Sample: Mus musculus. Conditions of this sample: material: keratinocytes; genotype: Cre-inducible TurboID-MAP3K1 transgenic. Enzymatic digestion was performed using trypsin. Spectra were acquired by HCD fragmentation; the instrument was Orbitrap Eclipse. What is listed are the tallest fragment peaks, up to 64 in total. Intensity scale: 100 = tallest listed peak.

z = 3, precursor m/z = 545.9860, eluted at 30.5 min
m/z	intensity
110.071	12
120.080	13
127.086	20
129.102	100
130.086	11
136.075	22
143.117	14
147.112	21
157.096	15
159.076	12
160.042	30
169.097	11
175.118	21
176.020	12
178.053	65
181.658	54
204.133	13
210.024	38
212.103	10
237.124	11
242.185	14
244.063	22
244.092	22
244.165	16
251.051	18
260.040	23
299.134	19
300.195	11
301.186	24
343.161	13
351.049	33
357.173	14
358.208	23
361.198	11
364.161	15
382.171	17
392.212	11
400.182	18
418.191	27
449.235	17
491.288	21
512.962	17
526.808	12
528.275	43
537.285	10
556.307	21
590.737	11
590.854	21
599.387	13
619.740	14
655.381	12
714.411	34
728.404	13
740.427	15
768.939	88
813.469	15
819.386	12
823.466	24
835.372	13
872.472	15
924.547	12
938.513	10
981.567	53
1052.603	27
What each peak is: 147.112 y_1 | 244.165 y_2 | 301.186 y_3 | 599.387 y_5 | 300.195 y_5²⁺ | 714.411 y_6 | 813.469 y_7 | 981.567 y_9 | 491.288 y_9²⁺ | 1052.603 y_10 | 526.808 y_10²⁺ | 590.854 y_11²⁺ | 740.427 y_14²⁺ | 768.939 y_15²⁺ | 512.962 y_15³⁺ | 157.096 b_2 | 343.161 b_4 | 655.381 b_7 | 823.466 b_9 | 130.086 y_1-NH3 | 129.102 a_2 | 244.092 int GGE | 357.173 int GGEI
Proposed peptide: VGGEIKAPAVDIK[+57.0215]GPK - leaning, 70%; something unlisted - doubtful, 30%
Measured neutral mass: 1634.936 Da